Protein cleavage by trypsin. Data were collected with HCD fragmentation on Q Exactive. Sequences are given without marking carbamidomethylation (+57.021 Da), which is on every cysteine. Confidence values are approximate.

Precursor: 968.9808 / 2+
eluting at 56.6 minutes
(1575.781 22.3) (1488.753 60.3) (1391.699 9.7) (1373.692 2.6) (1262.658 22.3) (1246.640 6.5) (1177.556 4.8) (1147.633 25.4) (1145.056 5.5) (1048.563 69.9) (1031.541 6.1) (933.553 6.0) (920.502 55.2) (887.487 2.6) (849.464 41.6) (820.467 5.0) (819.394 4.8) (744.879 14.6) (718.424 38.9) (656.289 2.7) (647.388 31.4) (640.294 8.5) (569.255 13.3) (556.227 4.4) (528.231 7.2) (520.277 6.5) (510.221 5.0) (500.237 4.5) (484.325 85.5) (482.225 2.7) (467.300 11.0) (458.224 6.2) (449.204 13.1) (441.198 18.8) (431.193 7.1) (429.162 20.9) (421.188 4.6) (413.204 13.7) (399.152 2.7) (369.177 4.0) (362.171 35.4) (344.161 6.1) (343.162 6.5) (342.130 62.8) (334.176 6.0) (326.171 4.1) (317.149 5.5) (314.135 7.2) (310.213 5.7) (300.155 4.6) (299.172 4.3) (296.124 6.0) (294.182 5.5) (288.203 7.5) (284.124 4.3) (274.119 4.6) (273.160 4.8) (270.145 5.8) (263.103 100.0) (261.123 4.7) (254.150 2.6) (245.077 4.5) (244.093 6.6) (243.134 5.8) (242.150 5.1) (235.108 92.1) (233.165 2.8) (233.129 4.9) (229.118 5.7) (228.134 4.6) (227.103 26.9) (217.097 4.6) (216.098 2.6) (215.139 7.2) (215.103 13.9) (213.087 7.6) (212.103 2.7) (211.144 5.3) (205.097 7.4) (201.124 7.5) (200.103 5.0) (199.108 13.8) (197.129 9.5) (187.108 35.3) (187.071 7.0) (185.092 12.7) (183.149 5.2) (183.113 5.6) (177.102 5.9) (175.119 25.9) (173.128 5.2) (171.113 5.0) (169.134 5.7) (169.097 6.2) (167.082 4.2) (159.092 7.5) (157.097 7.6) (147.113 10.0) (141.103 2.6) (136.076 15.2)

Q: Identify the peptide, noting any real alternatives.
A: DFVSPEDVQAMAYPVLR, 0.99

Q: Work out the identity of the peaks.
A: immonium Y = 136.076 | internal SP-CO = 157.097 | internal SP-H2O = 167.082 | internal VS-H2O = 169.097 | internal PV-CO = 169.134 | y1 = 175.119 | internal SP = 185.092 | internal VS = 187.108 | internal PV = 197.129 | internal PE-CO = 199.108 | internal QA = 200.103 | internal DV = 215.103 | internal PE = 227.103 | internal VQ = 228.134 | internal YP-CO = 233.129 | a2 = 235.108 | internal ED = 245.077 | internal YP = 261.123 | b2 = 263.103 | internal AMA = 274.119 | y2 = 288.203 | internal SPE-H2O = 296.124 | internal VQA = 299.172 | internal PVL = 310.213 | internal SPE = 314.135 | a3 = 334.176 | internal PED = 342.130 | internal DVQ = 343.162 | b3-H2O = 344.161 | b3 = 362.171 | internal VSPE = 413.204 | internal SPED = 429.162 | b4-H2O = 431.193 | internal PEDV = 441.198 | b4 = 449.204 | y4-NH3 = 467.300 | y4 = 484.325 | internal PEDVQ = 569.255 | internal PEDVQA = 640.294 | y5 = 647.388 | y6 = 718.424 | y13++ = 744.879 | y7 = 849.464 | y8 = 920.502 | y9-NH3 = 1031.541 | y9 = 1048.563 | y10 = 1147.633 | y11 = 1262.658 | y12-H2O = 1373.692 | y12 = 1391.699 | y13 = 1488.753 | y14 = 1575.781

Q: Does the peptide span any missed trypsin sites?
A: None.

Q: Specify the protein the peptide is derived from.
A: MoxR-like ATPase (VSAL_II0527, B6ERE8), residues 272 to 288.